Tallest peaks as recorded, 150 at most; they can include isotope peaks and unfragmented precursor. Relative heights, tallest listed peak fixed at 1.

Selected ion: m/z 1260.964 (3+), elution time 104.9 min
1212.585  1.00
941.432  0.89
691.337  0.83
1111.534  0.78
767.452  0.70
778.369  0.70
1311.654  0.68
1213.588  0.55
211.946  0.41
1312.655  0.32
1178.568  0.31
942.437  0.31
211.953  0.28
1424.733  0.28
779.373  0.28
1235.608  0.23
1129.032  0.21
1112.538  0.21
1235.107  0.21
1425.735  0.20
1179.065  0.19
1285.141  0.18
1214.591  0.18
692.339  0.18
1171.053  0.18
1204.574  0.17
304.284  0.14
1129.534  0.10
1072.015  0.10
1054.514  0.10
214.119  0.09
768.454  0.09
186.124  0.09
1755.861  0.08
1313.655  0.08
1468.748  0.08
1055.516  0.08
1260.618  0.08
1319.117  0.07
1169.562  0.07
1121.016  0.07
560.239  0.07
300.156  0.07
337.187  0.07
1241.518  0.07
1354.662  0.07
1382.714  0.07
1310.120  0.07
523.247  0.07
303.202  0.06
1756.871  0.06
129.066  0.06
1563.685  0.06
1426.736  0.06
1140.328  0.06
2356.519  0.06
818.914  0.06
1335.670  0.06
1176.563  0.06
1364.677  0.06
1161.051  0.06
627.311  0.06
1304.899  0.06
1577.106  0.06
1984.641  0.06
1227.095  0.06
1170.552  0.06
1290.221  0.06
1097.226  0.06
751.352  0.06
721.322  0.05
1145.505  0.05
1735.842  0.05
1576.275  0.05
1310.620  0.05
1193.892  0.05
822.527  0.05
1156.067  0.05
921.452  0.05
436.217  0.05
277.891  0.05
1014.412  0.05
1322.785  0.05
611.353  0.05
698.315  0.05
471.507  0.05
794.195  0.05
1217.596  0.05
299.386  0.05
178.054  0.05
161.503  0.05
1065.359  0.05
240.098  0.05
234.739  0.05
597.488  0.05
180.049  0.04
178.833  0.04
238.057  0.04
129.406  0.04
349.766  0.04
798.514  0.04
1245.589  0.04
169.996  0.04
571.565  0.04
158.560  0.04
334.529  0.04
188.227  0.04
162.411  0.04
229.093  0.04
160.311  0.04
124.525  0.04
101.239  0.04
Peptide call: NVVNIARPSSQQSSWTSANNDVIVTGIYSPASSSSR isolated at M+1
P(correct): 0.90
Theoretical neutral mass: 3778.8511 Da | Intensity explained: 68% | Protein: Highly divergent homeobox (HDX, Q7Z353) | Position in protein: 84-119 | Neutral mass: 3779.870 Da (M+1 peak) | Order not shown by the fragments: N1-V2, V3-A6, P8-S14, W15-D21, P30-A31, S33-R36
Assigned peaks:
y12 1212.585
y9 941.432
y7 691.337
y11 1111.534
b7 767.452
y8 778.369
y13 1311.654
y12 isotope 1213.588
y13 isotope 1312.655
b22 2+ 1178.568
y9 isotope 942.437
y14 1424.733
y8 isotope 779.373
b23 2+ isotope 1235.608
b21 2+ 1129.032
y11 isotope 1112.538
b23 2+ 1235.107
y14 isotope 1425.735
b22 2+ isotope 1179.065
y12 2nd isotope 1214.591
y7 isotope 692.339
b21 2+ isotope 1129.534
y10 1054.514
b2 214.119
b7 isotope 768.454
a2 186.124
y13 2nd isotope 1313.655
b14 1468.748
y10 isotope 1055.516
precursor 3+ 1260.618
b22-H2O 2+ 1169.562
b26-H2O 2+ 1354.662
y5 523.247
y14 2nd isotope 1426.736
b15-H2O 2+ 818.914
y17-NH3 1735.842
y4 436.217
b6 611.353
int NN 229.093

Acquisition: The analysed material came from Homo sapiens. Digestion: trypsin. Fragmentation method: HCD.